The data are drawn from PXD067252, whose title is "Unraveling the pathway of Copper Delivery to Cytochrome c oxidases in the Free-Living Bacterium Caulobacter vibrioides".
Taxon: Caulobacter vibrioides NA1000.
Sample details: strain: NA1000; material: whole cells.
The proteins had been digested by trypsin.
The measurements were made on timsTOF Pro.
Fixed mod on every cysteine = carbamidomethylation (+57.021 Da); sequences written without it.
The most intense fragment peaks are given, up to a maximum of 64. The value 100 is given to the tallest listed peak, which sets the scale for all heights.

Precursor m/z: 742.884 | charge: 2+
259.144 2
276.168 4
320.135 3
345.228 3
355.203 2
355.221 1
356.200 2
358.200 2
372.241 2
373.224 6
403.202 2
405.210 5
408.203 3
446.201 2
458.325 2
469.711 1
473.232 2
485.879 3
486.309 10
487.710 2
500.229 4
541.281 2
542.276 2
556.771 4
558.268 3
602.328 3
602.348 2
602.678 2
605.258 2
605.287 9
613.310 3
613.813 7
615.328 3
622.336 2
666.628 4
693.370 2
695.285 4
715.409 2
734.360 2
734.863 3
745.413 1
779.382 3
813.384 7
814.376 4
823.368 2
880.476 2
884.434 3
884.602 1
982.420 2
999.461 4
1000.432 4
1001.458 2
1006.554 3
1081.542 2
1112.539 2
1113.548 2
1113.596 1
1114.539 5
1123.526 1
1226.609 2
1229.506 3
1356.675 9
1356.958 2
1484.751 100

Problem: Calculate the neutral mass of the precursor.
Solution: It is 1483.753 Da, since (m/z − 1.00728) × 2 gives that value.

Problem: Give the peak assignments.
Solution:
y_2 276.168
y_3 405.210
y_5 605.287
y_7 813.384
y_8 884.434
y_9 999.461
y_9^2+ 500.229
y_10 1112.539
y_10^2+ 556.771
y_11^2+ 613.310
y_12 1356.675
b_3 373.224
b_4 486.309
b_8 880.476
y_2-NH3 259.144
y_9-NH3 982.420
b_3-H2O 355.221
b_3-NH3 356.200
a_3 345.228
p-NH3^2+ 734.360
p 1484.751
p-NH3^2+ 13C 734.863
y_10 13C 1113.548

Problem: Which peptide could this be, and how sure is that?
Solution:
#1 KMLIDAAHAEETR (prob. 99%)